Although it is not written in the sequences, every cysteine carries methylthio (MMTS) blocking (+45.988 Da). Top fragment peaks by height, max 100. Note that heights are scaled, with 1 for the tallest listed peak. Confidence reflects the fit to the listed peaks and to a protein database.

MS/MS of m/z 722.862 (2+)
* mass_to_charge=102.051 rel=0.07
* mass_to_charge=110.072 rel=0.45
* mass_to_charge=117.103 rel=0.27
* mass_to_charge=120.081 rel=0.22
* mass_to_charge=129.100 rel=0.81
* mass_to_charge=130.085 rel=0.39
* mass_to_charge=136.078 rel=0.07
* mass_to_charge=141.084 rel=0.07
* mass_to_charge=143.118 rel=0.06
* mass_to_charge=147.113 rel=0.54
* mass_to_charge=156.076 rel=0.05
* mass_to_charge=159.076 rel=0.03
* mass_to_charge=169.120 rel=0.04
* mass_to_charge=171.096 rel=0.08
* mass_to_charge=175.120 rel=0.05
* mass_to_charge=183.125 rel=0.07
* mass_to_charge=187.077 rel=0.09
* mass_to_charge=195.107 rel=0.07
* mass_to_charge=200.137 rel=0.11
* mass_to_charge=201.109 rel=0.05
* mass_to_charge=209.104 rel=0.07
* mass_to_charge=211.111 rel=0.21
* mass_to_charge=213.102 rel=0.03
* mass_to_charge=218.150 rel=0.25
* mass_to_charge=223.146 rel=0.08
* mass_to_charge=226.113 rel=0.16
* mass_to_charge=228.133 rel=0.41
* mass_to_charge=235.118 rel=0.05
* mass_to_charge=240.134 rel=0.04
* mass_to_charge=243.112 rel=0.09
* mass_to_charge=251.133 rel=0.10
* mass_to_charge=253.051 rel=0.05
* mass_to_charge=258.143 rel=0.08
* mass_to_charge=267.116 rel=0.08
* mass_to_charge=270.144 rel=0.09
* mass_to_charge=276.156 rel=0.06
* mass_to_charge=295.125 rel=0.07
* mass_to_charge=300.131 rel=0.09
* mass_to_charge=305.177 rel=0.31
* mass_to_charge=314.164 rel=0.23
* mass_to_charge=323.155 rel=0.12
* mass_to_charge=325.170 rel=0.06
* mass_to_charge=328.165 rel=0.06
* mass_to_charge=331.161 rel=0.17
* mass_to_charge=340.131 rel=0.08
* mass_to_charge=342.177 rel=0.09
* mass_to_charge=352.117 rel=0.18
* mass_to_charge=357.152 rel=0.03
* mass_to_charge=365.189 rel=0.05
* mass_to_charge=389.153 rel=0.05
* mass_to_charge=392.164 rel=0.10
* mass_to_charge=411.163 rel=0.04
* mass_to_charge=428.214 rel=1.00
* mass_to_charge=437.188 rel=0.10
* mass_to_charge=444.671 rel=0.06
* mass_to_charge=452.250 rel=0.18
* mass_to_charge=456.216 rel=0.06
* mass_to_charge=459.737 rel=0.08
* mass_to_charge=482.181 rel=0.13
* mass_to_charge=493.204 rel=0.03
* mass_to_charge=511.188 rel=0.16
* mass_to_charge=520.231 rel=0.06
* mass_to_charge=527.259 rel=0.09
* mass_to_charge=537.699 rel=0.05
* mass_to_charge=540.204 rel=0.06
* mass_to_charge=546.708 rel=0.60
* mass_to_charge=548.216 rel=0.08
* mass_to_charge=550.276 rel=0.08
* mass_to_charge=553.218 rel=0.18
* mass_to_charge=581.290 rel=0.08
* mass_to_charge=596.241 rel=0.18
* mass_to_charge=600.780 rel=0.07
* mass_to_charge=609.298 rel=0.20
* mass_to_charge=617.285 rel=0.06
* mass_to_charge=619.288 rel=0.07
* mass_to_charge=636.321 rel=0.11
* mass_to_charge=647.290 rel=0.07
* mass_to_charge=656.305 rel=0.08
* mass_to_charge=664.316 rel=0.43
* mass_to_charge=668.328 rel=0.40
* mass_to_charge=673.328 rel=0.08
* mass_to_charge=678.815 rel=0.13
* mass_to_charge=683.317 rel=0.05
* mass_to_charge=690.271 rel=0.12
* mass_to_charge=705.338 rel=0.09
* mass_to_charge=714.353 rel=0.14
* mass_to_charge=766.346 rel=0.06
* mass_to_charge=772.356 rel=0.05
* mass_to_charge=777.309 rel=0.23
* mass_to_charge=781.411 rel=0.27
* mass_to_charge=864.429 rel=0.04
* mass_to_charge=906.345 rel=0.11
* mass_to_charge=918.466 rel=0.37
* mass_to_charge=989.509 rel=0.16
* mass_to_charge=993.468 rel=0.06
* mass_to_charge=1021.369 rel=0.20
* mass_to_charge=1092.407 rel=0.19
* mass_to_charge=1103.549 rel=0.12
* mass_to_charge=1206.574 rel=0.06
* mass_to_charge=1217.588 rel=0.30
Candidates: {"VQNNAHISEFSAK": "very strong"}
PTMs: none
Share of listed intensity explained: 41%
Backbone bonds with an ion: 11 of 12
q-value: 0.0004
Fragment ions: 110.072 is immonium H; 120.081 is immonium F; 130.085 is y1-17; 147.113 is y1; 159.076 is int. SA; 200.137 is a2; 209.104 is int. AH; 218.150 is y2; 228.133 is b2; 300.131 is int. NNA; 342.177 is b3; 357.152 is int. QNN; 437.188 is int. NNAH; 452.250 is y4; 456.216 is b4; 459.737 is y8^2+; 527.259 is b5; 581.290 is y5; 600.780 is y11-17^2+; 609.298 is y11^2+; 636.321 is a6; 647.290 is b6-17; 664.316 is b6; 668.328 is y6; 673.328 is y12^2+; 714.353 is precursor-17^2+; 781.411 is y7; 864.429 is b8; 918.466 is y8; 989.509 is y9; 993.468 is b9; 1103.549 is y10; 1217.588 is y11

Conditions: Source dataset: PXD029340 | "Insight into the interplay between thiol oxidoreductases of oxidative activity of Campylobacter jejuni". organism=Campylobacter jejuni subsp. jejuni 81116. The digesting enzyme was trypsin. Tandem mass spectra were obtained on Q Exactive.